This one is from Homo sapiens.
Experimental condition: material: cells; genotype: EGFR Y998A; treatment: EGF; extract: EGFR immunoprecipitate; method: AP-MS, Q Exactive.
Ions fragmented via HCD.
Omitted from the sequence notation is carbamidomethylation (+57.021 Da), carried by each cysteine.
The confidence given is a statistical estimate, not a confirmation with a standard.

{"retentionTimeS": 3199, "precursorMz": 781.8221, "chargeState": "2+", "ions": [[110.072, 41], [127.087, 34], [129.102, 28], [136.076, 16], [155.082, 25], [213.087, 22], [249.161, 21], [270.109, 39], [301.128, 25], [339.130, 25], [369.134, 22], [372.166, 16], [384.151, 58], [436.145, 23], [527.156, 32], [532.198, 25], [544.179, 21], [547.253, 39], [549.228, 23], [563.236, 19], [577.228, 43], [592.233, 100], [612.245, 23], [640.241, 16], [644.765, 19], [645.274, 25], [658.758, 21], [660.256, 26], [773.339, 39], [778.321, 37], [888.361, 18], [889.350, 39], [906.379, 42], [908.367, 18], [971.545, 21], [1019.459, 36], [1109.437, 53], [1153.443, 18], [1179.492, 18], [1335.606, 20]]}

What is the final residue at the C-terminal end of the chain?
Aspartate (D).

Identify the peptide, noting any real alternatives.
* GPDNCIQCAHYID: 0.99

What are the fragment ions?
384.15: b4, 577.23: b10++, 906.38: y7, 110.07: Imm-H, 547.25: y4, 270.11: b3, 889.35: y7-NH3, 778.32: y6, 1019.46: y8, 127.09: a2, 527.16: b5-NH3, 155.08: b2, 301.13: int HY, 532.20: int CAHY, 213.09: int PD, 369.13: int CAH, 658.76: b11++, 544.18: b5, 888.36: y7-H2O, 1179.49: y9, 1153.44: b10, 640.24: b6-NH3, 372.17: int AHY, 136.08: Imm-Y
Probably mixed in: KVLISDSLDPCCR, charge 2, m/z 781.89; its peaks: 592.23: y4, 971.55: b9, 1109.44: y9, 1335.61: y11